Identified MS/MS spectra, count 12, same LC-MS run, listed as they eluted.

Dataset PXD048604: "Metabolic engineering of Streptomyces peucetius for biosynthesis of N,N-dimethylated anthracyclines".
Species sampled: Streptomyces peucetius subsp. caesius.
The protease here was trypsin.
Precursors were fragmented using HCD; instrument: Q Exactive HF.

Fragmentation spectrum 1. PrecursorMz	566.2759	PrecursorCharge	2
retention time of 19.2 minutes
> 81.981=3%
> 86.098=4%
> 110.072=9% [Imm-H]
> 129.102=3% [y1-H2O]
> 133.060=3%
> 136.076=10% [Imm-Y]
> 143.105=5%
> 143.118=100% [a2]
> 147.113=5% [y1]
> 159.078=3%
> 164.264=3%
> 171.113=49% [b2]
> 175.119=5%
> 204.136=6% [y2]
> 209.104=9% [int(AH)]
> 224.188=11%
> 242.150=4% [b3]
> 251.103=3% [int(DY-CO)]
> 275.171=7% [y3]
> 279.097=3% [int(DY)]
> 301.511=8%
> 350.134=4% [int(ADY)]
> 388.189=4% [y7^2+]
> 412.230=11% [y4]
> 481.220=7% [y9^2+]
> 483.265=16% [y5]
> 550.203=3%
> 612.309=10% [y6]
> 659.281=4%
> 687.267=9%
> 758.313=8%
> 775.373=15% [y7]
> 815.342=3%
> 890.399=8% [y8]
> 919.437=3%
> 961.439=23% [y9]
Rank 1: AVADYEAHAGK
Confidence: 99%
Formula: C49H74N14O17; Backbone bonds with an ion: 9 of 10; Measured neutral mass: 1130.537 Da

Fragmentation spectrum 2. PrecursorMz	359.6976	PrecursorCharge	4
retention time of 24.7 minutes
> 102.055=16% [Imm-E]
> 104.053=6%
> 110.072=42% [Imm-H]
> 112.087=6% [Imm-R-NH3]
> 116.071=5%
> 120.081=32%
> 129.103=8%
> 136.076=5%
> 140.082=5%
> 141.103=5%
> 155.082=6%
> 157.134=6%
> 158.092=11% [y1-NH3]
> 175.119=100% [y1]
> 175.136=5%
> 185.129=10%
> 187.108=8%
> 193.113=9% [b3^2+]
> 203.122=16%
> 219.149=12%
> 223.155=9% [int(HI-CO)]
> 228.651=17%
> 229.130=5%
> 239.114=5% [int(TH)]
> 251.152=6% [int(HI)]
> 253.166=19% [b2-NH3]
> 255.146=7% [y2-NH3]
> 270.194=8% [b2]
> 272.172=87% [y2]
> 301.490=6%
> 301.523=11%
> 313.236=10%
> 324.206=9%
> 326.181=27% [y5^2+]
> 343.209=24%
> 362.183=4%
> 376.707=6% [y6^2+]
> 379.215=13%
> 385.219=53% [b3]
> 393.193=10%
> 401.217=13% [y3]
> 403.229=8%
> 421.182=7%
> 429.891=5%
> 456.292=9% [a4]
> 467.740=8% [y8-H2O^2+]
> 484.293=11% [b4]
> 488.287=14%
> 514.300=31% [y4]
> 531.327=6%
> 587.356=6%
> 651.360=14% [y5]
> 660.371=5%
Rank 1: LRDVEATHIEPR
Confidence: 99%
Formula: C61H102N20O20; Backbone bonds with an ion: 9 of 11; Measured neutral mass: 1434.761 Da

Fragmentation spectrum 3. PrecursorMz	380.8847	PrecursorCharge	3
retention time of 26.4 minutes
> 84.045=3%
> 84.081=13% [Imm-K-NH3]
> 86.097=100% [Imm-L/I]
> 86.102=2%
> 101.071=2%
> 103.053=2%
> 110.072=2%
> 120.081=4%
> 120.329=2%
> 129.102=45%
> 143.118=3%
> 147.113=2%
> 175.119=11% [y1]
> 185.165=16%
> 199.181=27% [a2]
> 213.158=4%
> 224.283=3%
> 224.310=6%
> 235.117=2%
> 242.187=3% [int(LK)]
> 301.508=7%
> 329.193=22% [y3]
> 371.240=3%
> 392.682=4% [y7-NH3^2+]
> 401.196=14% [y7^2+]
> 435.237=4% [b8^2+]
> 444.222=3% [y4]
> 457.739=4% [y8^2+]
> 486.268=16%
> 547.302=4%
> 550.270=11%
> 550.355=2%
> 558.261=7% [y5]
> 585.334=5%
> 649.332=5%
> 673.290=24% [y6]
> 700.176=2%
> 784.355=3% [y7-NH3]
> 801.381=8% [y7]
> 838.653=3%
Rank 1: LLLKDNDGPR
Confidence: 99%
Formula: C49H85N15O16; Backbone bonds with an ion: 8 of 9; Measured neutral mass: 1139.632 Da

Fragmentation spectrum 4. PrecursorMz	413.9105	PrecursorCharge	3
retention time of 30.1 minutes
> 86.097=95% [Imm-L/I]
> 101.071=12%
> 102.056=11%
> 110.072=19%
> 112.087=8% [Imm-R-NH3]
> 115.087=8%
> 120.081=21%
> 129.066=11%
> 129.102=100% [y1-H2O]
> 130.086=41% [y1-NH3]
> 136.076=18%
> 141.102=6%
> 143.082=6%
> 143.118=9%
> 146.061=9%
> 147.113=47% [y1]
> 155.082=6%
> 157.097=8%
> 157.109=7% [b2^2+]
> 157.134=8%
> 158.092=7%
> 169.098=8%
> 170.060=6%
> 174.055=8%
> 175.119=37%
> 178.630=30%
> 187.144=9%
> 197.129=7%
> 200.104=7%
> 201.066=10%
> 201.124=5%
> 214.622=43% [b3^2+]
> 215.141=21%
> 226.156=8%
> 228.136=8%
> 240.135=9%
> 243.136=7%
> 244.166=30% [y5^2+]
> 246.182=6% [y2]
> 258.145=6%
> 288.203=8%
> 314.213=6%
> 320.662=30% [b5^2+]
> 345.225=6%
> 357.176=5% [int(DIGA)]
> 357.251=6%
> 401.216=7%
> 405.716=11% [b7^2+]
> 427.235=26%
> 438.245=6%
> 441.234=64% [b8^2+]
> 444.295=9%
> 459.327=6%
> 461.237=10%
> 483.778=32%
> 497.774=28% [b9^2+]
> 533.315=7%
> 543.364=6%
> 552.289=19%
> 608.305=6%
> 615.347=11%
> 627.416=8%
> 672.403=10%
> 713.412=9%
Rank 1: RRDPDIGALVK
Confidence: 99%
Formula: C53H94N18O16; Backbone bonds with an ion: 8 of 10; Measured neutral mass: 1238.710 Da
Apparently also in the isolation window: GVEVVAVR (2+, m/z 414.75): 157.10 b2, 175.12 y1, 345.23 y3, 444.30 y4, 543.36 y5, 672.40 y6

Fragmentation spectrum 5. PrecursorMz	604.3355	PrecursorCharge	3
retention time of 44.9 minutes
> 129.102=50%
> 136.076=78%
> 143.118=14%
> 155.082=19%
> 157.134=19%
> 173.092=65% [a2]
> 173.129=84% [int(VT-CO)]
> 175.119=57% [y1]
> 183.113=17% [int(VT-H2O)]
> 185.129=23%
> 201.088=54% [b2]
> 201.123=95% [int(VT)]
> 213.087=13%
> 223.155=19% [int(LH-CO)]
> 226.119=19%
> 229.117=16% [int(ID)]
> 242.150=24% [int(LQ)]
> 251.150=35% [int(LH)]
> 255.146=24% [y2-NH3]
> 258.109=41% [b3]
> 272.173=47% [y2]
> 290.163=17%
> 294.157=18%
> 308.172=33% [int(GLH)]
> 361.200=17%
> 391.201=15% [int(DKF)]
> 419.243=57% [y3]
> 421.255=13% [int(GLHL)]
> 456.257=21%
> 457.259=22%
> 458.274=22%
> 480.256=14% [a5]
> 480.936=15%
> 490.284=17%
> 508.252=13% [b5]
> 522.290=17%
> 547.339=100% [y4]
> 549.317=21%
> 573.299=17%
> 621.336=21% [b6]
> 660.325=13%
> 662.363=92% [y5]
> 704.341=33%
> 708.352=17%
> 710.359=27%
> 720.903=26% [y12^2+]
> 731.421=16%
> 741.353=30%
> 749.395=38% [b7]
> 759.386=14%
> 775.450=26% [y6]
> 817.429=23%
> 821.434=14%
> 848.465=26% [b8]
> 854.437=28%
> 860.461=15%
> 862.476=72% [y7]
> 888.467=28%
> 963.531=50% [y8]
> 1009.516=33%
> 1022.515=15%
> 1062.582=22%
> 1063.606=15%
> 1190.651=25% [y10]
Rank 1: AEGLHLQVTSIDKFPR
Confidence: 99%
Formula: C81H131N23O24; Backbone bonds with an ion: 14 of 15; Measured neutral mass: 1809.985 Da

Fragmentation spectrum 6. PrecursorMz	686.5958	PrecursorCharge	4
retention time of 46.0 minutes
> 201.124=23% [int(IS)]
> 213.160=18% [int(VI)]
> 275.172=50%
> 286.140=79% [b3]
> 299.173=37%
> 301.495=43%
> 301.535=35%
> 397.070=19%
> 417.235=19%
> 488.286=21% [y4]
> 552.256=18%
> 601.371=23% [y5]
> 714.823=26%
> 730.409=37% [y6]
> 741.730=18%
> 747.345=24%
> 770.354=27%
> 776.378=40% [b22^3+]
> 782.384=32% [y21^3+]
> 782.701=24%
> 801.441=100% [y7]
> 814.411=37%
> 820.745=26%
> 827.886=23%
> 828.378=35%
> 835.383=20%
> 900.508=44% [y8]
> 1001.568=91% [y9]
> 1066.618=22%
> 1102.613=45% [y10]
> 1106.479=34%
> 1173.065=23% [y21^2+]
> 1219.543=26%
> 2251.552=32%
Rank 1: GEVISSTFDRPAEDHTTVAELAIER
Confidence: 90%
Formula: C117H187N33O43; Backbone bonds with an ion: 10 of 24; Measured neutral mass: 2742.354 Da

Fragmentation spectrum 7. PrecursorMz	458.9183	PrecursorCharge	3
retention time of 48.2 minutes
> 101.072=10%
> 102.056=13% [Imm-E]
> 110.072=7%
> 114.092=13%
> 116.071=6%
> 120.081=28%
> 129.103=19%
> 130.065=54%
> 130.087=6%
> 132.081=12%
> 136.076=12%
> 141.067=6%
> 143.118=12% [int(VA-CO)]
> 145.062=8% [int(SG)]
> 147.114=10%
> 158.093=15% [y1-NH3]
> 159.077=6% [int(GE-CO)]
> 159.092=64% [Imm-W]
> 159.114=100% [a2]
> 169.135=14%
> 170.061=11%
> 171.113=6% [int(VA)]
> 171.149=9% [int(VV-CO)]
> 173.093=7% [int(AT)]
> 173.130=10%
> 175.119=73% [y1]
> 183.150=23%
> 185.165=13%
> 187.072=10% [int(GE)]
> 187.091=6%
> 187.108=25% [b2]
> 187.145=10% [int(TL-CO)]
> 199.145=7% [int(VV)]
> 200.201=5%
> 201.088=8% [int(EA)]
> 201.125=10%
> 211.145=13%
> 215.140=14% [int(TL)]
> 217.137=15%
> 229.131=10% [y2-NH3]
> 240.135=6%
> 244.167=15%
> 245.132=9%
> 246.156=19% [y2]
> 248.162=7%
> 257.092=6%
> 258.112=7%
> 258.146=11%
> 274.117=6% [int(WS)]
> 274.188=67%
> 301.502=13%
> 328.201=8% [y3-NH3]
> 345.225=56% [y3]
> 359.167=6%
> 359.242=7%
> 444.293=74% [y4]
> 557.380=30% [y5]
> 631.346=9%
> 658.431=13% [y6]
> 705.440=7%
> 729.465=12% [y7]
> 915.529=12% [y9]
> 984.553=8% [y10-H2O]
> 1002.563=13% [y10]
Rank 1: SVWSGEATLVVAR
Confidence: 99%
Formula: C61H99N17O19; Backbone bonds with an ion: 10 of 12; Measured neutral mass: 1373.733 Da

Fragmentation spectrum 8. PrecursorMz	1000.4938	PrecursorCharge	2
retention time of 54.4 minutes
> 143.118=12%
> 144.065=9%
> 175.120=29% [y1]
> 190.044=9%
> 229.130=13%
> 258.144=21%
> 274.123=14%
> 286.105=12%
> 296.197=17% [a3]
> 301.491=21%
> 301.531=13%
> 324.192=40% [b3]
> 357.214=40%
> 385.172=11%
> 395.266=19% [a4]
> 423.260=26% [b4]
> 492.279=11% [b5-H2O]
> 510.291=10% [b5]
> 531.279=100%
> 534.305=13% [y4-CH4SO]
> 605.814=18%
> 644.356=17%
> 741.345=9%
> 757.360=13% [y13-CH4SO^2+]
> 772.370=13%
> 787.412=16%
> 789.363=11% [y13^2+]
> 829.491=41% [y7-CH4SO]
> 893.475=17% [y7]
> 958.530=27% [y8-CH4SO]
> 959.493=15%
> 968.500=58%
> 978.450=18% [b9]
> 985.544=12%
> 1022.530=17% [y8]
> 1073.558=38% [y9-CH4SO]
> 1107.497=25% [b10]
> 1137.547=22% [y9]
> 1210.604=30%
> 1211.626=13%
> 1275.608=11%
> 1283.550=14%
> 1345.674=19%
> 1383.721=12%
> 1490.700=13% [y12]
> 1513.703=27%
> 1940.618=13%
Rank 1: [-17.0265]-QLVVSSEHDEPVVM[+15.9949]YLR
Confidence: 90%
Formula: C88H138N22O29S; Backbone bonds with an ion: 7 of 16; Measured neutral mass: 1998.973 Da

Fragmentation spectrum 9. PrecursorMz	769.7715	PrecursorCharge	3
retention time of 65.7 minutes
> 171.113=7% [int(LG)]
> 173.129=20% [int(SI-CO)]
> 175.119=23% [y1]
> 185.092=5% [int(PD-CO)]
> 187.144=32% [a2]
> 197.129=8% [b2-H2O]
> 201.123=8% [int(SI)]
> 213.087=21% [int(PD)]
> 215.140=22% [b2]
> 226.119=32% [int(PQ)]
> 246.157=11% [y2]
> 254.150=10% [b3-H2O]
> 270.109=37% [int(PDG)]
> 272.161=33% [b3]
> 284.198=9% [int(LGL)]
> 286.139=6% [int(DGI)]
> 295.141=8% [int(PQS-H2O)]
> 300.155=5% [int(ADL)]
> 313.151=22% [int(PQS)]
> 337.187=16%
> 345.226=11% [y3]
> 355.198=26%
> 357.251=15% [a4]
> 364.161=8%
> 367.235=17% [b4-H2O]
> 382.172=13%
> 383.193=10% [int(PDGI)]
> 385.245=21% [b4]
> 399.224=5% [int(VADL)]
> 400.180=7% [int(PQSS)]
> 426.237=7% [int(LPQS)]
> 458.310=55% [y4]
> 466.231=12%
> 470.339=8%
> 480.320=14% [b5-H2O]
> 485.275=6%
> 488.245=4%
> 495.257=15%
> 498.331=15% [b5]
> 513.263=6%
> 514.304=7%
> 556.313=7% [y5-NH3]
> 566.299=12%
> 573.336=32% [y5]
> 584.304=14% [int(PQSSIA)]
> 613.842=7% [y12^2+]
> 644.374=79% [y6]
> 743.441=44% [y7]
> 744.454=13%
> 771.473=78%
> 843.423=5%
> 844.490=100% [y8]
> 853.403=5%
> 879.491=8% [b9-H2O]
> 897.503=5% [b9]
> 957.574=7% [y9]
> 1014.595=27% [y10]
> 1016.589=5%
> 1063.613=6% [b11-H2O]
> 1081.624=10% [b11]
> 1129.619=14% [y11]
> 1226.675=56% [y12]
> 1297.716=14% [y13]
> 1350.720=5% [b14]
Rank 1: TLGLLPQSSIAPDGITVADLVAR
Confidence: 99%
Formula: C102H175N27O33; Backbone bonds with an ion: 18 of 22; Measured neutral mass: 2306.293 Da

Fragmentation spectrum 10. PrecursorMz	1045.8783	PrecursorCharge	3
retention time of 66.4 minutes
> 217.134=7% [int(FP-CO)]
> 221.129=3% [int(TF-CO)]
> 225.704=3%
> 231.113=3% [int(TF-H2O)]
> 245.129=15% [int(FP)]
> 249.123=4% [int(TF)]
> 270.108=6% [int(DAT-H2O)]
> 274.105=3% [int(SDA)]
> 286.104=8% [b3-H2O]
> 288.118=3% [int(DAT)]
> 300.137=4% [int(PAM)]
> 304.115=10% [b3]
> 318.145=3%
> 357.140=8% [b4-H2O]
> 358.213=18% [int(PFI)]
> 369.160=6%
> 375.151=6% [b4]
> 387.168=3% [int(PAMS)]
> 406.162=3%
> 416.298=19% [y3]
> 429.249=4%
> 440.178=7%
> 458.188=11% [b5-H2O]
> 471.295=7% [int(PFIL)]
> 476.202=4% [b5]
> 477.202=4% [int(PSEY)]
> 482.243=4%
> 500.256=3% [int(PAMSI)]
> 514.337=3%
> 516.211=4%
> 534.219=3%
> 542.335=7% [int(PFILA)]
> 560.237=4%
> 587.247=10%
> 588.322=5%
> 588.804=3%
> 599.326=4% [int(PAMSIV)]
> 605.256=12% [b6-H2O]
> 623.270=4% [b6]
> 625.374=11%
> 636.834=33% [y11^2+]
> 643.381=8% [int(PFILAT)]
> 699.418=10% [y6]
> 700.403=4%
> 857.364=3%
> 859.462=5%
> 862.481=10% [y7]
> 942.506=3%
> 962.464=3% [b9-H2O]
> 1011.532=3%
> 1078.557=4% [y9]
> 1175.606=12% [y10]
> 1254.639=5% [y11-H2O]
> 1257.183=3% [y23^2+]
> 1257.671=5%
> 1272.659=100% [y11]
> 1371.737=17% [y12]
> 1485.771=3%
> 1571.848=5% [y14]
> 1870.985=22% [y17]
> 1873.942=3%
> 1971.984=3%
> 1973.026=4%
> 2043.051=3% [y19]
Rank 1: TSDATFPFILATPAMSIVPPSEYPADKLR
Confidence: 99%
Formula: C144H223N33O43S; Backbone bonds with an ion: 14 of 28; Measured neutral mass: 3134.613 Da

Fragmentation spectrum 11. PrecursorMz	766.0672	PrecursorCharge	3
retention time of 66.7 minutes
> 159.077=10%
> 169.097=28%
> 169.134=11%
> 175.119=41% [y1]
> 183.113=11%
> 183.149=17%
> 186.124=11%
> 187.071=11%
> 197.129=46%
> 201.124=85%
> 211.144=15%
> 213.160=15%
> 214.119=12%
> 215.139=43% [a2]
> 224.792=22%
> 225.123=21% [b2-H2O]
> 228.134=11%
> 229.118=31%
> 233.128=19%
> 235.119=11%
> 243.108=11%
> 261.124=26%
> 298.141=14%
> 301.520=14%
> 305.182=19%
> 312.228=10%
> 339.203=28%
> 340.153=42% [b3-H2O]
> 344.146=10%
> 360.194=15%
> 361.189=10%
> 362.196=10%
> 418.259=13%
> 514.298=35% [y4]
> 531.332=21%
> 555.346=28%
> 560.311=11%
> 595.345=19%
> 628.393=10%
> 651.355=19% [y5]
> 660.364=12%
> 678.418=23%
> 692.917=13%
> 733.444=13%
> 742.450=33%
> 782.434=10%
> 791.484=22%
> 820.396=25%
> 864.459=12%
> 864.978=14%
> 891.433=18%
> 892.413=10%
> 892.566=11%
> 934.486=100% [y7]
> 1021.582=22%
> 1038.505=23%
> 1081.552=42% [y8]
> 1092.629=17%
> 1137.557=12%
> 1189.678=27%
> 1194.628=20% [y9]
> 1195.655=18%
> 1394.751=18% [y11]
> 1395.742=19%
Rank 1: EIDANPYVSLLFPWHPLER
Confidence: 90%
Formula: C109H158N26O29; Backbone bonds with an ion: 7 of 18; Measured neutral mass: 2295.180 Da
Apparently also in the isolation window: DLDPAETLFIIASK (2+, m/z 766.92): 229.12 b2, 305.18 y3, 344.15 b3, 678.42 y6, 1021.58 y9, 1092.63 y10, 1189.68 y11

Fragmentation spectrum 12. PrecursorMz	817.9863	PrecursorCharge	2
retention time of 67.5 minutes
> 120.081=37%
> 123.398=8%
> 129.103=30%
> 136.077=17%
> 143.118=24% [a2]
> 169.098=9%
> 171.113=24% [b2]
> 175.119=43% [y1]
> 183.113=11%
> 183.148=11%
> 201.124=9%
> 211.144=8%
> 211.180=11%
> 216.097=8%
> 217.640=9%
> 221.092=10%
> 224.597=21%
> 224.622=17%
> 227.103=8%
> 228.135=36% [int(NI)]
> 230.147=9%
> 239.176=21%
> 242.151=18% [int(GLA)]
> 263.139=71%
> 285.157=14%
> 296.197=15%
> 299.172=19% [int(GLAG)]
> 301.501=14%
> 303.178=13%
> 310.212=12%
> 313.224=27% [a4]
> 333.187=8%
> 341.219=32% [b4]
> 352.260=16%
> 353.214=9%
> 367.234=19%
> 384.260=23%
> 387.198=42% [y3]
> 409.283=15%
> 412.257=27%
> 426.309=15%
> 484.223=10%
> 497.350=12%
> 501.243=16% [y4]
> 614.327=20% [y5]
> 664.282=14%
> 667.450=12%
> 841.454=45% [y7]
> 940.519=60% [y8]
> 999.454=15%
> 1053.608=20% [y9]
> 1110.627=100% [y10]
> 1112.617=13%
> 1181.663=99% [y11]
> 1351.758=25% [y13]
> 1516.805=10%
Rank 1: LGLGLAGLVNILNPDR
Confidence: 99%
Formula: C73H127N21O21; Backbone bonds with an ion: 12 of 15; Measured neutral mass: 1633.958 Da